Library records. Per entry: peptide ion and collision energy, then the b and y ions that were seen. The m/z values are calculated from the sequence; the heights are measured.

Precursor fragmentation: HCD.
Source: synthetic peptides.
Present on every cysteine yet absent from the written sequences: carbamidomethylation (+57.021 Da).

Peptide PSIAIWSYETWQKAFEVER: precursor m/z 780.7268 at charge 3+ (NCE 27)
175.12 / 29% "y1", 185.09 / 46% "b2",
298.18 / 38% "b3", 304.16 / 5% "y2",
369.21 / 81% "b4", 482.30 / 32% "b5",
503.77 / 20% "y8 2+", 532.27 / 7% "y4",
596.81 / 9% "y9 2+", 647.33 / 16% "y10 2+",
668.38 / 15% "b6", 679.34 / 8% "y5",
711.85 / 6% "y11 2+", 750.38 / 21% "y6",
755.41 / 10% "b7", 793.39 / 22% "y12 2+",
836.90 / 43% "y13 2+", 878.47 / 20% "y7",
929.94 / 100% "y14 2+", 986.48 / 45% "y15 2+",
1006.53 / 28% "y8", 1022.00 / 100% "y16 2+",
1078.54 / 29% "y17 2+", 1122.06 / 20% "y18 2+"

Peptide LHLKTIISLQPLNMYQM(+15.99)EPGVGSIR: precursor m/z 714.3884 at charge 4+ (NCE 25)
175.12 / 5% "y1", 251.15 / 10% "b2",
288.20 / 2% "y2", 343.20 / 44% "y7 2+",
364.23 / 2% "b3", 375.24 / 3% "y3",
410.28 / 3% "b7 2+", 432.26 / 19% "y4",
453.79 / 5% "b8 2+", 481.24 / 5% "y9 2+",
491.30 / 4% "b13 3+", 510.33 / 7% "b9 2+",
531.32 / 3% "y5", 534.98 / 4% "b14 3+",
545.27 / 9% "y10 2+", 574.36 / 37% "b10 2+",
588.35 / 12% "y6", 589.34 / 4% "b15 3+",
626.80 / 2% "y11 2+", 679.43 / 4% "b12 2+",
681.04 / 7% "b17 3+", 685.40 / 100% "y7",
692.32 / 3% "y12 2+", 736.45 / 19% "b13 2+",
801.97 / 26% "b14 2+", 814.44 / 22% "y8",
854.41 / 26% "y15 2+", 883.51 / 12% "b15 2+",
906.58 / 4% "b8", 914.49 / 5% "y24 3+",
918.44 / 3% "y16 2+", 947.53 / 14% "b16 2+",
961.48 / 18% "y9", 1019.66 / 6% "b9",
1021.05 / 4% "b17 2+", 1085.57 / 8% "b18 2+",
1089.54 / 9% "y10", 1147.72 / 15% "b10",
1252.60 / 3% "y11"

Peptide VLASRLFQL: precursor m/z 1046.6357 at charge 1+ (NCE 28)
527.33 / 71% "b5", 640.41 / 50% "b6",
787.48 / 43% "b7", 915.54 / 100% "b8"